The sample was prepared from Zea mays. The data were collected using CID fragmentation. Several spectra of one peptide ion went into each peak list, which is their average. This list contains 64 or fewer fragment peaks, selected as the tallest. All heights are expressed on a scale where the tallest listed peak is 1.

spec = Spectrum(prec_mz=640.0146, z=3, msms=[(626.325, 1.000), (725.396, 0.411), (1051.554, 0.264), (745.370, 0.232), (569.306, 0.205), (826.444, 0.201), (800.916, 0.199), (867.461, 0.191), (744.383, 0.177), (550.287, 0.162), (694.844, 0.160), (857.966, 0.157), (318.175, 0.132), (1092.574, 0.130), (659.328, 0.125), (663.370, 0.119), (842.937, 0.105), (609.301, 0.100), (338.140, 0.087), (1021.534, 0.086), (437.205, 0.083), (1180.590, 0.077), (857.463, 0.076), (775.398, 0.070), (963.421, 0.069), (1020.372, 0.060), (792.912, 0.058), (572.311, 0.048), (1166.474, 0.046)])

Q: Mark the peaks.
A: {"y5": 569.306, "y6 +G": 626.325, "y7 +V": 725.396, "y8 +T": 826.444, "y11 +PGA": 1051.554, "y12 +E": 1180.590, "y13 2+ +H": 659.328, "y14 2+ +A": 694.844, "y15 2+ +V": 744.383, "y16 2+ +L": 800.916, "y17 2+ +L": 857.463, "b3 +GFL": 318.175, "b8": 867.461, "b10 +PG": 1021.534, "b11 +A": 1092.574, "y6-NH3": 609.301, "internal AHE": 338.140, "internal VAHE": 437.205}

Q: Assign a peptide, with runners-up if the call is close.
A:
1. GFLLVAHEPGATVGGSHIR | 99%